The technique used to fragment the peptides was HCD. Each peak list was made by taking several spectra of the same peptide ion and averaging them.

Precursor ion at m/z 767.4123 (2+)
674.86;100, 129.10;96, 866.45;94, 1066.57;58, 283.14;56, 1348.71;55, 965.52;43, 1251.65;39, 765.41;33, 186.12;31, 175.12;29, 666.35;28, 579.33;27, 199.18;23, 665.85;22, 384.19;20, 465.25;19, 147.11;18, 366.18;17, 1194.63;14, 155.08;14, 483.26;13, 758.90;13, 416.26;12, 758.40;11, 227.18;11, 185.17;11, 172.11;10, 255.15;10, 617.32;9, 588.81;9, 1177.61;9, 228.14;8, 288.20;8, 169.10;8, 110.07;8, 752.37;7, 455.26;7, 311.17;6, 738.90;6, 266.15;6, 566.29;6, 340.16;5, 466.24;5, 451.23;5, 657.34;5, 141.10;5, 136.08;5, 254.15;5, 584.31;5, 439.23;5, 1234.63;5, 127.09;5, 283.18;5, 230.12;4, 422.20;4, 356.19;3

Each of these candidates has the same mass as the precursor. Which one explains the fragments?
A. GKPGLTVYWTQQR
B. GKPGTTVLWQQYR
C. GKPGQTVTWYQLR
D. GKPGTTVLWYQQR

C.

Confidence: 0.99
Peak labels: 127.09 [int. PG-CO], 136.08 [Y immonium], 155.08 [int. PG], 169.10 [b(2)-NH3], 175.12 [y(1)], 186.12 [b(2)], 230.12 [int. QT], 266.15 [b(3)-NH3], 283.14 [int. PGQ], 283.18 [b(3)], 288.20 [y(2)], 384.19 [int. PGQT], 416.26 [y(3)], 451.23 [b(5)-NH3], 483.26 [int. PGQTV], 579.33 [y(4)], 584.31 [int. PGQTVT], 588.81 [y(9)-H2O²⁺], 665.85 [y(11)-H2O²⁺], 666.35 [y(11)-NH3²⁺], 674.86 [y(11)²⁺], 738.90 [y(12)²⁺], 758.90 [p-NH3²⁺], 765.41 [y(5)], 866.45 [y(6)], 965.52 [y(7)], 1066.57 [y(8)], 1177.61 [y(9)-NH3], 1194.63 [y(9)], 1234.63 [y(10)-NH3], 1251.65 [y(10)], 1348.71 [y(11)]